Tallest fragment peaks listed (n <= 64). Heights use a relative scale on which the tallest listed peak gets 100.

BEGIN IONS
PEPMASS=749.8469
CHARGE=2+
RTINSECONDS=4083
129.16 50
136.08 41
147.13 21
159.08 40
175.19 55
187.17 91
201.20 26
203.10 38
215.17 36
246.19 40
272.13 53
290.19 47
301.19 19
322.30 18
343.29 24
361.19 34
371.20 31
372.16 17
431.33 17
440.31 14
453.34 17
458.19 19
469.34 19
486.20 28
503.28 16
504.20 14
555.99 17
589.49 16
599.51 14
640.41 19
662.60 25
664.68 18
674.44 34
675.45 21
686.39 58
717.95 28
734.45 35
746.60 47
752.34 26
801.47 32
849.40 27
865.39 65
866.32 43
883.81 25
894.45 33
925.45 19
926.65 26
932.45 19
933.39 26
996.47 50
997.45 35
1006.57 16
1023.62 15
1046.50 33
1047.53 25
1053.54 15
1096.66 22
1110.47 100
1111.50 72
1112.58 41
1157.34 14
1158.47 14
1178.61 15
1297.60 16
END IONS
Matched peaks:
* 1110.47 = y9
* 1111.50 = y9 M+1
* 175.19 = y1
* 272.13 = b3-H2O
* 996.47 = y8
* 290.19 = b3
* 203.10 = b2
* 734.45 = y6
* 997.45 = y8 M+1
* 361.19 = a4
* 1046.50 = b10
* 371.20 = b4-H2O
* 486.20 = b5-NH3
* 849.40 = y7
* 933.39 = b9
* 1047.53 = b10 M+1
* 322.30 = y2
* 555.99 = y9 2+
* 453.34 = y3
* 503.28 = b5
Candidate sequences:
1. MASVNM[Oxidation]DPALMFR	medium, 75%
2. MASVNMDPALM[Oxidation]FR	very low, 25%
From protein: Rap guanine nucleotide exchange factor 2 (Rapgef2, Q8CHG7) | Position in protein: 910-922 | Organism: Mus musculus | Observed mass: 1497.679 Da

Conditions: Source species: Mus musculus. Recorded for this sample: strain: Swiss; material: brain synaptic membrane fraction; time: postnatal day 15. Digestion protease: trypsin. Fragmentation: HCD; instrument: Orbitrap Fusion. The fragment scans are low resolution (about ±0.5 m/z).